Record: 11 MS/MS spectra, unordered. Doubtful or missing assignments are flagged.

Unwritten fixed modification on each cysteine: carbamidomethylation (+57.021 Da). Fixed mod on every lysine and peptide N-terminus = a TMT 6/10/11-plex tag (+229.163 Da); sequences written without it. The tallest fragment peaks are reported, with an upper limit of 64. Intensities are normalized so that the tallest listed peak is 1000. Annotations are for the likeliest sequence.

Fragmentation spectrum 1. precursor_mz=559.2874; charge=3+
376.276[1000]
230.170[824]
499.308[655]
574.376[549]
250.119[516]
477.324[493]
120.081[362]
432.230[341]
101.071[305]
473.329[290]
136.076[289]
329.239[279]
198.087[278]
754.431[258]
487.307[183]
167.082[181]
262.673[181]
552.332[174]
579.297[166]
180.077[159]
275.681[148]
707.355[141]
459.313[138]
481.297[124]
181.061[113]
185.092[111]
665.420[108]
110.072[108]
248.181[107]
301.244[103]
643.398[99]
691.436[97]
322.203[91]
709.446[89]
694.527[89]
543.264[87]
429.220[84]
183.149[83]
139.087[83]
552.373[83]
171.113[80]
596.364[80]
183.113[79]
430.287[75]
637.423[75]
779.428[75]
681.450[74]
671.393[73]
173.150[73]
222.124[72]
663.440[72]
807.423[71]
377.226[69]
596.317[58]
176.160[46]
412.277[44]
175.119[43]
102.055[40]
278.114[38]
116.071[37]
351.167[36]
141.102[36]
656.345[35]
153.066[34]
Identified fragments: 376.28 [y1 +K], 477.32 [y2 +T], 574.38 [y3 +P], 329.24 [b1 +V], 430.29 [b2 +T], 807.42 [b5 +S[Phospho]PL], 459.31 [y2-H2O], 643.40 [y4-H3PO4], 322.20 [y4-H3PO4²⁺], 412.28 [b2-H2O], 499.31 [b3-H3PO4], 596.36 [b4-H3PO4], 709.45 [b5-H3PO4], 301.24 [a1], 779.43 [a5], 101.07 [imm Q], 230.17 [tag ion]
Best hit: VTS[Phospho]PLQS[Phospho]PTK
Reliability: 98%
Modified residues: phosphorylation on S3 and phosphorylation on S7
Molecular formula: C62[13C]8H122N14[15N]2O26P2
Order not fixed by the main ion series: S3-L5, Q6-S7

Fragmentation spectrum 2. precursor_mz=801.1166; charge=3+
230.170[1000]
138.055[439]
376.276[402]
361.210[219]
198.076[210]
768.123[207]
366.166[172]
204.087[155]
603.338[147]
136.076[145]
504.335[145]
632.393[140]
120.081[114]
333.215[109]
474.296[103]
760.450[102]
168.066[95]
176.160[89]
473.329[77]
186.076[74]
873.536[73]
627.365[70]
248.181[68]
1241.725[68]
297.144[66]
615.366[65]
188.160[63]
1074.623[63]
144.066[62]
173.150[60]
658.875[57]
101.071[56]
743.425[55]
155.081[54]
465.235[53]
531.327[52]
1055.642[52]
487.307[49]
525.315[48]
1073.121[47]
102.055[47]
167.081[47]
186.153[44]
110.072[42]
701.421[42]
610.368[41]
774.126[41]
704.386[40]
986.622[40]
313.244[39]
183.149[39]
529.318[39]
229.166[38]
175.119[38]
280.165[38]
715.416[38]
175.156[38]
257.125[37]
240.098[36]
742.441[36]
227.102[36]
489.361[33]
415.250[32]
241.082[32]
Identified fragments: 376.28 [y1 +K], 504.34 [y2 +Q], 632.39 [y3 +Q], 760.45 [y4 +Q], 873.54 [y5 +L], 986.62 [y6 +L], 361.21 [b1 +M], 474.30 [b2 +L], 603.34 [b3 +E], 704.39 [b4 +T], 531.33 [b5²⁺ +K], 487.31 [y2-NH3], 615.37 [y3-NH3], 742.44 [y4-H2O], 743.43 [y4-NH3], 1055.64 [y7-H3PO4], 1241.73 [y8-H3PO4], 658.88 [b7-H3PO4²⁺], 715.42 [b8-H3PO4²⁺], 333.22 [a1], 768.12 [parent-H3PO4³⁺], 101.07 [imm Q], 102.06 [imm E], 230.17 [tag ion]
Best hit: MLETKWS[Phospho]LLQQQK selected as M+1
Reliability: 99%
Modified residues: phosphorylation on S7
Molecular formula: C97[13C]12H182N22[15N]3O30PS
Order not fixed by the main ion series: W6-S7

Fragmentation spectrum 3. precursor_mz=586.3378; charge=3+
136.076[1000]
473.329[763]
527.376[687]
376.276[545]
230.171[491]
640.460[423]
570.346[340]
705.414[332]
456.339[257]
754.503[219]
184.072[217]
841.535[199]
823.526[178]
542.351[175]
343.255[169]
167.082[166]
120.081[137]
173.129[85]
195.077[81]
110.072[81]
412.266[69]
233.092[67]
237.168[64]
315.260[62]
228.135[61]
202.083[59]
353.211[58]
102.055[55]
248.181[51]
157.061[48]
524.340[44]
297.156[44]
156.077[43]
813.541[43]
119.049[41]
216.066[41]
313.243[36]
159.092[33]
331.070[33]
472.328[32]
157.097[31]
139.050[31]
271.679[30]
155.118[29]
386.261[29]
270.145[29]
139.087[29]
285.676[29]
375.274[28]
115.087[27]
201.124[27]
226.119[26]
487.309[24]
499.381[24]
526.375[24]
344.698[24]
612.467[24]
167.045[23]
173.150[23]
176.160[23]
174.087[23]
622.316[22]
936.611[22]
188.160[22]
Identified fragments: 376.28 [y1 +K], 473.33 [y2 +P], 237.17 [y2²⁺], 343.26 [b1 +L], 456.34 [b2 +L], 527.38 [b3 +A], 640.46 [b4 +L], 754.50 [b5 +N], 841.54 [b6 +S], 542.35 [y3-H3PO4], 622.32 [y3-H2O], 271.68 [y3-H3PO4²⁺], 705.41 [y4-H3PO4], 353.21 [y4-H3PO4²⁺], 823.53 [b6-H2O], 936.61 [b7-H2O], 315.26 [a1], 499.38 [a3], 612.47 [a4], 813.54 [a6], 173.13 [int(SL-CO)], 174.09 [int(NS-CO)], 184.07 [int(NS-H2O)], 201.12 [int(SL)], 202.08 [int(NS)], 228.14 [int(LN)], 331.07 [int(YS[Phospho])], 136.08 [imm Y], 230.17 [tag ion]
Best hit: LLALNSLYS[Phospho]PK
Reliability: 99%
Modified residues: phosphorylation on S9
Molecular formula: C73[13C]8H136N15[15N]2O23P
Order not fixed by the main ion series: L7-S9

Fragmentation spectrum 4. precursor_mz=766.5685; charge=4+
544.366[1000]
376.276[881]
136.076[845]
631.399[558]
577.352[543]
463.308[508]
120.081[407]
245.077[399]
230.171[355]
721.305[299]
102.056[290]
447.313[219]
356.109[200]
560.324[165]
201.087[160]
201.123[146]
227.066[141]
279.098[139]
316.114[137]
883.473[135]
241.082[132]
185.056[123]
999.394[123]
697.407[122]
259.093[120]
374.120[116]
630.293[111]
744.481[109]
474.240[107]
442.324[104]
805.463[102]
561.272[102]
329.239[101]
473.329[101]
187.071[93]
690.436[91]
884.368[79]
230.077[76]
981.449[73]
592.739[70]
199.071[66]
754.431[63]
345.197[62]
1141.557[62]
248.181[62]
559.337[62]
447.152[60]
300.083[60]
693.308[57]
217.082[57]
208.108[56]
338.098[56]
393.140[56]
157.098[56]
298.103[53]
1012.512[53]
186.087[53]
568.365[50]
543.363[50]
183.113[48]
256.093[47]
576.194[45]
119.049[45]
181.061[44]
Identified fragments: -
Best hit: unknown

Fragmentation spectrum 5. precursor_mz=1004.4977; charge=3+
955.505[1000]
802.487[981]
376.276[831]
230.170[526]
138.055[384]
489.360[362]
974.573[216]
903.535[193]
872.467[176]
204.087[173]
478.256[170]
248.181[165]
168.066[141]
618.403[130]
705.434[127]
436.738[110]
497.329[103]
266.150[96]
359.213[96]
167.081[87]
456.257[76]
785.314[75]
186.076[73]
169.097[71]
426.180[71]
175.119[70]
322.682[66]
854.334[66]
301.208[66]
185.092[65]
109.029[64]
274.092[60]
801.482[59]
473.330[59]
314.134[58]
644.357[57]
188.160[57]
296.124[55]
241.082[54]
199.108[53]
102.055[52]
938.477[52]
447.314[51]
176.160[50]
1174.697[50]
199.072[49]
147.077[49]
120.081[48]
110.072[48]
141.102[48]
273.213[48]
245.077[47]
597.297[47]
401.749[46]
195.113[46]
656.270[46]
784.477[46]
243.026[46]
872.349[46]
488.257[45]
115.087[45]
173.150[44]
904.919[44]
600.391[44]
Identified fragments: 376.28 [y1 +K], 489.36 [y2 +I], 618.40 [y3 +E], 705.43 [y4 +S], 802.49 [y5 +P], 401.75 [y5²⁺], 903.54 [y6 +T], 974.57 [y7 +A], 1174.70 [y9 +SI], 359.21 [b1 +E], 488.26 [b2 +E], 644.36 [b3 +R], 322.68 [b3²⁺], 872.47 [b5 +ID], 436.74 [b5²⁺], 600.39 [y3-H2O], 784.48 [y5-H2O], 955.51 [b6-H3PO4], 478.26 [b6-H3PO4²⁺], 141.10 [int(PA-CO)], 167.08 [int(PS-H2O)], 169.10 [int(PA)], 185.09 [int(PS)], 195.11 [int(PP)], 199.11 [int(TP)], 266.15 [int(PPA)], 296.12 [int(PSE-H2O)], 314.13 [int(PSE)], 426.18 [int(PPAC)], 656.27 [int(PPACTE)], 102.06 [imm E], 230.17 [tag ion]
Best hit: EERIDT[Phospho]PPACTEESIATPSEIK
Reliability: 98%
Modified residues: phosphorylation on T6
Molecular formula: C119[13C]8H210N29[15N]2O48PS
Order not fixed by the main ion series: I4-D5, T6-E13, S14-I15

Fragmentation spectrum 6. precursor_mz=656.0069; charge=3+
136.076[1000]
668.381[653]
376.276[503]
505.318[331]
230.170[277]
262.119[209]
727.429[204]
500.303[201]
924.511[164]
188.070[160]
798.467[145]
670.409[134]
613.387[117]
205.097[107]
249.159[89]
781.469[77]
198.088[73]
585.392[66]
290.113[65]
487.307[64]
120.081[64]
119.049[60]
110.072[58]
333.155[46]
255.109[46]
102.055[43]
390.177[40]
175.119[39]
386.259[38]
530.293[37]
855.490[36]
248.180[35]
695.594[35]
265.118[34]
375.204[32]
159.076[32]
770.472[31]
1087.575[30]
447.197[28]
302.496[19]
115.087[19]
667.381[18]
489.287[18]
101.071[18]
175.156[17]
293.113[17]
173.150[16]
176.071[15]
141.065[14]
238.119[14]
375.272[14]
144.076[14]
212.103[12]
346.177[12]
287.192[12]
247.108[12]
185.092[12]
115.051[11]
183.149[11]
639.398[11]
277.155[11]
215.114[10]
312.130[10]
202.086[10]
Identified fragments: 376.28 [y1 +K], 505.32 [y2 +E], 668.38 [y3 +Y], 781.47 [y4 +I], 287.19 [b1 +G], 386.26 [b2 +V], 500.30 [b3 +N], 613.39 [b4 +I], 670.41 [b5 +G], 727.43 [b6 +G], 798.47 [b7 +A], 855.49 [b8 +G], 487.31 [y2-H2O], 924.51 [b9-H3PO4], 1087.58 [b10-H3PO4], 585.39 [a4], 770.47 [a7], 115.05 [int(GG)], 249.16 [int(YI-CO)], 265.12 [int(YE-CO)], 277.16 [int(YI)], 293.11 [int(YE)], 102.06 [imm E], 136.08 [imm Y], 230.17 [tag ion]
Best hit: GVNIGGAGS[Phospho]YIYEK
Reliability: 98%
Modified residues: phosphorylation on S9
Molecular formula: C80[13C]8H139N18[15N]2O28P
Order not fixed by the main ion series: S9-Y10

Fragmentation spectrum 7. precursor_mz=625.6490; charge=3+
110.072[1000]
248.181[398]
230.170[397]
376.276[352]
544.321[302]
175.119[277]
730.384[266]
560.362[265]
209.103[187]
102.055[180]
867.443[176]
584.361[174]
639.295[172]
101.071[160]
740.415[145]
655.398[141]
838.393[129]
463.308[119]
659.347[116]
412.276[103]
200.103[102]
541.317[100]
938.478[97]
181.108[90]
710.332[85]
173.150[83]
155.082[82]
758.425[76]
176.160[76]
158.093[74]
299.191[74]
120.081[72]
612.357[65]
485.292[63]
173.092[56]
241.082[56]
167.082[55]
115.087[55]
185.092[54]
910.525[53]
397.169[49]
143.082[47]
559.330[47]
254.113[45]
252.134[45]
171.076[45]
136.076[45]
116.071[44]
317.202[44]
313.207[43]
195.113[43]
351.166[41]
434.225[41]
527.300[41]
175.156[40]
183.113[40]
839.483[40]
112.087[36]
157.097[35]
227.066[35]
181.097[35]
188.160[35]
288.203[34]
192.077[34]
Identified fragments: 175.12 [y1 +R], 288.20 [y2 +L], 544.32 [y4 +QQ], 659.35 [y5 +D], 730.38 [y6 +A], 867.44 [y7 +H], 434.23 [y7²⁺], 938.48 [y8 +A], 397.17 [b1 +S[Phospho]], 639.30 [b3 +LE], 710.33 [b4 +A], 838.39 [b5 +Q], 158.09 [y1-NH3], 412.28 [b2-H3PO4], 541.32 [b3-H3PO4], 612.36 [b4-H3PO4], 740.42 [b5-H3PO4], 839.48 [b6-H3PO4], 910.53 [b7-H3PO4], 181.11 [int(AH-CO)], 200.10 [int(AQ)], 209.10 [int(AH)], 101.07 [imm Q], 102.06 [imm E], 110.07 [imm H], 112.09 [imm R-NH3], 230.17 [tag ion]
Best hit: S[Phospho]LEAQVAHADQQLR
Reliability: 99%
Modified residues: phosphorylation on S1
Molecular formula: C73[13C]4H129N23[15N]O28P
Order not fixed by the main ion series: L2-E3

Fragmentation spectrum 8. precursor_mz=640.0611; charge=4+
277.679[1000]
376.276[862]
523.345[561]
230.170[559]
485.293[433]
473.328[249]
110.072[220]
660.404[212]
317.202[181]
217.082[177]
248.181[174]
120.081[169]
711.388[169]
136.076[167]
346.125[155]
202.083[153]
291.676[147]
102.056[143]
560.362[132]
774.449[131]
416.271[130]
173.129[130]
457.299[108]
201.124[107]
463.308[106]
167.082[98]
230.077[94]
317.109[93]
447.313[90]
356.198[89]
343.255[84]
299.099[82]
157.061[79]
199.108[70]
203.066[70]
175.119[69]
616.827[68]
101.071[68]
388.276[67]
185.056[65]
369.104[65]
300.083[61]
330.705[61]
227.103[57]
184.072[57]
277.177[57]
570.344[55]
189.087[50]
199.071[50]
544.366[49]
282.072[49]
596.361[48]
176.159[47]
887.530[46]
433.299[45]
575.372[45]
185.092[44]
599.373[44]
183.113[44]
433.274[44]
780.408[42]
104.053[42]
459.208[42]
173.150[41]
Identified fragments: -
Best hit: no reliable match

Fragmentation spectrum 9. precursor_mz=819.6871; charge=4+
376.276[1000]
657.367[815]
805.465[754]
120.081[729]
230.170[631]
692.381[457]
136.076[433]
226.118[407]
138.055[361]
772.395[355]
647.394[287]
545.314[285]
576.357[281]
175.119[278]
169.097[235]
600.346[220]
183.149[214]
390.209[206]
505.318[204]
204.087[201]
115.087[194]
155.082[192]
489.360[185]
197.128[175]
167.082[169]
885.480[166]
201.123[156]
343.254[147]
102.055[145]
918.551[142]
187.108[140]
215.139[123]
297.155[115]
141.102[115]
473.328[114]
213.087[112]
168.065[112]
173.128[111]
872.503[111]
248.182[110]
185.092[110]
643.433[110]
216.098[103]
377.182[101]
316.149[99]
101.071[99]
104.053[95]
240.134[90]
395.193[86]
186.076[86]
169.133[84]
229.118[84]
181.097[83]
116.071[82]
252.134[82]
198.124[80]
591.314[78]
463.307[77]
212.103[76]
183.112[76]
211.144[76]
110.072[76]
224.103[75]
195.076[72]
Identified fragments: -
Best hit: none found

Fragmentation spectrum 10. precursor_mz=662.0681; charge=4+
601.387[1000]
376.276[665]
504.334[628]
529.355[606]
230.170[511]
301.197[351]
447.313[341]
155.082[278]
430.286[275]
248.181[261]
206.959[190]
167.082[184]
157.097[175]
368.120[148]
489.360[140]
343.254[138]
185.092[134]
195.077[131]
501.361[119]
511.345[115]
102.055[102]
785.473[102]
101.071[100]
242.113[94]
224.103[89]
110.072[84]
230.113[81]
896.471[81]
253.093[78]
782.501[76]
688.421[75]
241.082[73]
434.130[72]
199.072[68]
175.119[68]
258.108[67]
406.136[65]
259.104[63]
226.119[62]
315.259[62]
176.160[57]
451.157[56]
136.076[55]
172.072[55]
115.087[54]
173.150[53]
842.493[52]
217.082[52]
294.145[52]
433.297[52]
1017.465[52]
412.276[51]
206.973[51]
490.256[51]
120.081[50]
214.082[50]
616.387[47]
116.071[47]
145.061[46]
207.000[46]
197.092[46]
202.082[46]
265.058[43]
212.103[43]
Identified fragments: -
Best hit: none found

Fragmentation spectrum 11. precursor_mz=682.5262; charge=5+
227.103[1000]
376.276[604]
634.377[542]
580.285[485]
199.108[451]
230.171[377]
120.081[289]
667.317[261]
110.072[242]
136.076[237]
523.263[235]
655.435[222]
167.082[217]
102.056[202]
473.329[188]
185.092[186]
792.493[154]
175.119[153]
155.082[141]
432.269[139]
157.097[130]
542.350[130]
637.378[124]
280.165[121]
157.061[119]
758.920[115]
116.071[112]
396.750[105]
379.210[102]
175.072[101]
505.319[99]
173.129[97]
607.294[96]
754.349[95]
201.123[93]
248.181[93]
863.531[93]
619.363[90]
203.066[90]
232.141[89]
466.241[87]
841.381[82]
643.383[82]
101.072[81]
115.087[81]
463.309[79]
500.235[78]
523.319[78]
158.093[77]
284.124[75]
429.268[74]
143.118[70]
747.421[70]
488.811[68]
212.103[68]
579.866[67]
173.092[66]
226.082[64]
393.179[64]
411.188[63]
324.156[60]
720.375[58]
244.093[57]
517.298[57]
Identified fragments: -
Best hit: none found

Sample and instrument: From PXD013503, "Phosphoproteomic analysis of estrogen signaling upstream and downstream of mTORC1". Species sampled: Homo sapiens. The instrument was Q Exactive.